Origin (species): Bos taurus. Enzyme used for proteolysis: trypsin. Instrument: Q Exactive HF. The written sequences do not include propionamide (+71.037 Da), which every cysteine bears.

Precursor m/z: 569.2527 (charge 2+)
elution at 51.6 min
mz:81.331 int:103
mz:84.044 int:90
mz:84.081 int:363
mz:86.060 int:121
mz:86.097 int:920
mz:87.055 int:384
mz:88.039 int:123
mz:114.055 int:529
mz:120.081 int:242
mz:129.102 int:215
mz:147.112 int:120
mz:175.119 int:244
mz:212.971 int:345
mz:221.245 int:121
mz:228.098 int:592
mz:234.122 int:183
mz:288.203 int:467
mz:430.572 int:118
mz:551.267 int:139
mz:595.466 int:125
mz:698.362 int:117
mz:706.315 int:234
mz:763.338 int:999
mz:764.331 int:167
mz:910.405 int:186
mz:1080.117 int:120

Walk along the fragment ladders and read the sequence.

The precursor at m/z 569.2527 with charge 2+ has a neutral mass of 1136.491 Da.

y ions in order from the C-terminus, measured from water plus a proton (19.018):
y1 175.119: +156.101 = R
y2 288.203: +113.084 = L/I
y 706.315: +418.112 = an unread stretch
y 763.338: +57.023 = G
y 910.405: +147.067 = F
Final y -> MH+: 227.09 = an unread stretch

b ladder from the N-terminus, baseline proton = 1.007:
b1 114.055: +113.048 = A with the terminal +42.01
b2 228.098: +114.043 = N

These singly charged ions give only part of the sequence: (+42.01)-ANFG{418.112}LR. L = Leu or Ile.

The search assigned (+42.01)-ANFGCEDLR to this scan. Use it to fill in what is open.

- C(+71.04)ED: calculated 418.116, observed 418.112
Total: 1136.492 Da calculated, 1136.491 Da from the precursor.

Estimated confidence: 99%
Marked peaks: 175.119 -> y1, 288.203 -> y2, 706.315 -> y5, 763.338 -> y6, 910.405 -> y7, 114.055 -> b1, 228.098 -> b2, 86.060 -> a1, 84.044 -> immonium E-H2O, 86.097 -> immonium L/I, 87.055 -> immonium N, 88.039 -> immonium D, 120.081 -> immonium F